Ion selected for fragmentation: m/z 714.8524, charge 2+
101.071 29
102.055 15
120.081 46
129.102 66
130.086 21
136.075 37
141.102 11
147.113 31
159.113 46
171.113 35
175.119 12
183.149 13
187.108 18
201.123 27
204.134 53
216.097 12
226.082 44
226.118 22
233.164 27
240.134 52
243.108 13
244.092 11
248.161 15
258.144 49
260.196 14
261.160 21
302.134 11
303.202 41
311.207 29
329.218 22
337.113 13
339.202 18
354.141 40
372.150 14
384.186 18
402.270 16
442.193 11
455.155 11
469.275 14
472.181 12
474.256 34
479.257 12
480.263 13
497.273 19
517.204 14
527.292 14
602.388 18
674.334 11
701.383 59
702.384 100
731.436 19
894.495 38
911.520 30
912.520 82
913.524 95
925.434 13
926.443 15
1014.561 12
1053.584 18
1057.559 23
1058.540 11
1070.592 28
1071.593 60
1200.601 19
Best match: ENQYYESLVVGK (high)
Theoretical neutral mass: 1427.6933 Da; Explained intensity: 32%; Bonds covered: 9 of 11; Source protein: Clathrin heavy chain (TRIADDRAFT_51044, B3SAN9); Position in protein: 898-909; Order not fixed by the main ion series: E1-N2, S7-L8
Interpreted peaks: 101.071 = Q immonium, 102.055 = a1, 129.102 = y1-H2O, 130.086 = y1-NH3, 136.075 = Y immonium, 147.113 = y1, 187.108 = y2-NH3, 204.134 = y2, 216.097 = a2, 226.082 = b2-H2O, 244.092 = b2, 303.202 = y3, 354.141 = b3-H2O, 372.150 = b3, 402.270 = y4, 517.204 = b4-H2O, 602.388 = y6, 731.436 = y7, 894.495 = y8, 1057.559 = y9

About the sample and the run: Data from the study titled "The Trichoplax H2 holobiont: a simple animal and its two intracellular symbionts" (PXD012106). The sample was obtained from Trichoplax sp. H2. Sample details: material: whole animals. Cleavage enzyme: trypsin. MS instrument: Q Exactive | fragmentation: HCD.